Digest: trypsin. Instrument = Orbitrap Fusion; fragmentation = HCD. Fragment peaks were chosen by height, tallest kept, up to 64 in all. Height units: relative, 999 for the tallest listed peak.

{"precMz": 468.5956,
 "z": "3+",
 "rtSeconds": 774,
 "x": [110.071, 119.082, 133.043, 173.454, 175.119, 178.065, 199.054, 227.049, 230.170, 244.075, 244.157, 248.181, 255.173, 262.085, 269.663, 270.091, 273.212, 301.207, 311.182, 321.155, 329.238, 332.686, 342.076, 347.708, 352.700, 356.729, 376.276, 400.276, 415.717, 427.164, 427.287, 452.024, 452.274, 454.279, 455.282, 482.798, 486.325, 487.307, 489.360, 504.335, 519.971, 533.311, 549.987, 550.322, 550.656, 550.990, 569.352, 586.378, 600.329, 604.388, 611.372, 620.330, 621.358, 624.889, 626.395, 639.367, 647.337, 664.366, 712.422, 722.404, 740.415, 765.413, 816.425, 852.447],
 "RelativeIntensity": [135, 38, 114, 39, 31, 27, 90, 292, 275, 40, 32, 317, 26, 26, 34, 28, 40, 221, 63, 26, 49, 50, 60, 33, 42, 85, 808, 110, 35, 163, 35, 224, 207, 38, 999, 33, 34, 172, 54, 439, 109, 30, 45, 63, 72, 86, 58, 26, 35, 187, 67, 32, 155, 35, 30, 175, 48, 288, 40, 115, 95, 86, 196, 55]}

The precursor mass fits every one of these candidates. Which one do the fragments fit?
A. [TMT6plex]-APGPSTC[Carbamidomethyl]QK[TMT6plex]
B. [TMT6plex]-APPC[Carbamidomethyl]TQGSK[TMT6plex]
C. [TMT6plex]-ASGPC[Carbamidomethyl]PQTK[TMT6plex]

Choice A ([TMT6plex]-APGPSTC[Carbamidomethyl]QK[TMT6plex]). Match counts for b and y ions: 10 for A, 2 for B and 2 for C.

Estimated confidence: almost certain
Annotated peaks: {"imm C(cam)": 133.043, "whole tag": 230.170, "int(TC[Carbamidomethyl]-H2O)": 244.075, "y2-NH3²⁺": 244.157, "int(TC[Carbamidomethyl])": 262.085, "a1": 273.212, "b1": 301.207, "y3²⁺": 332.686, "y1": 376.276, "a3": 427.287, "b3": 455.282, "y2-H2O": 486.325, "y2-NH3": 487.307, "y2": 504.335, "a5": 611.372, "b5-H2O": 621.358, "b5": 639.367, "y3-NH3": 647.337, "y3": 664.366, "a6": 712.422, "b6-H2O": 722.404, "b6": 740.415, "y4": 765.413, "y5": 852.447}